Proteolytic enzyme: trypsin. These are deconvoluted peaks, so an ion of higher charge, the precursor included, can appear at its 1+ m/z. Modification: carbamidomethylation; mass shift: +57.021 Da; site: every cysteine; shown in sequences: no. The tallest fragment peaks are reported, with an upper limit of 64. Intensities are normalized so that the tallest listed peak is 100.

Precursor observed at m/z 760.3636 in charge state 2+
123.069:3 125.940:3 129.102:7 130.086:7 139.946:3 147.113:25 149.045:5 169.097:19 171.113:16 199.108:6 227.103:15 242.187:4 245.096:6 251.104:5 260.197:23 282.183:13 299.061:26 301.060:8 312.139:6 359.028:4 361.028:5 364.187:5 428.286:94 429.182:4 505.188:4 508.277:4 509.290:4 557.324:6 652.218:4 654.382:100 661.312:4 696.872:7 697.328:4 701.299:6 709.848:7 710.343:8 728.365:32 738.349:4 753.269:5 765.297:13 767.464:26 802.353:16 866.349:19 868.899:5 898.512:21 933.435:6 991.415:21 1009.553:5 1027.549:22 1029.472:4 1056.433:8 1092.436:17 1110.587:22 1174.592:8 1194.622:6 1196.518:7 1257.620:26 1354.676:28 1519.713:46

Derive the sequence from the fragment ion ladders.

Since the precursor at m/z 760.3636 has charge 2+, its neutral mass is 1518.713 Da.

y fragments, read from the C-terminus, starting with one water and one proton (19.018):
y1 147.113: +128.095 = K
y2 260.197: +113.084 = L/I
y4 428.286: +168.089 = a mass that would fit A + P
y5 557.324: +129.038 = E
y6 654.382: +97.058 = P
y7 767.464: +113.082 = L/I
y8 898.512: +131.048 = M
y9 1027.549: +129.037 = E
y10 1174.592: +147.043 = M(+15.99)
MH+ minus the last y ion: 345.13 = residues not identified by this step

b-ion series, N-terminus onward, starting at 1.007 (a proton):
b2 199.108: +198.101 = a mass that would fit P + T
b 753.269: +554.161 = residues not identified by this step
b 866.349: +113.080 = L/I
b 1092.436: +226.087 = a mass that would fit E + P

b 199.108 plus y 1174.592 differs from the neutral mass plus two protons by 147.03 = M(+15.99)

Sequence with mass gaps: [198.101]M[+15.9949]M[+15.9949]EMLPE[168.089]LK. L stands for leucine or isoleucine, which have the same mass.

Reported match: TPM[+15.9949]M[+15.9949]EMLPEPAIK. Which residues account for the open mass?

198.101 = TP (calculated 198.100)
168.089 = PA (calculated 168.090)
Whole peptide: calculated 1518.713 Da, measured 1518.713.

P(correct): 0.99
Fragment matches:
mz,ion
129.102,y1-H2O
130.086,y1-NH3
147.113,y1
169.097,int PA
171.113,a2
199.108,b2
227.103,int PE
242.187,y2-H2O
245.096,int PM[+15.9949]
260.197,y2
282.183,int PAI
428.286,y4
429.182,b4-CH4SO
508.277,int PEPAI
557.324,y5
652.218,int PM[+15.9949]M[+15.9949]EM
654.382,y6
661.312,y11++
709.848,y12++
728.365,prec-CH4SO++
753.269,b6
765.297,int PM[+15.9949]M[+15.9949]EML
767.464,y7
866.349,b7
898.512,y8
1009.553,y9-H2O
1027.549,y9
1092.436,b9
1110.587,y10-CH4SO
1174.592,y10
1257.620,y11-CH4SO
1354.676,y12-CH4SO
1519.713,prec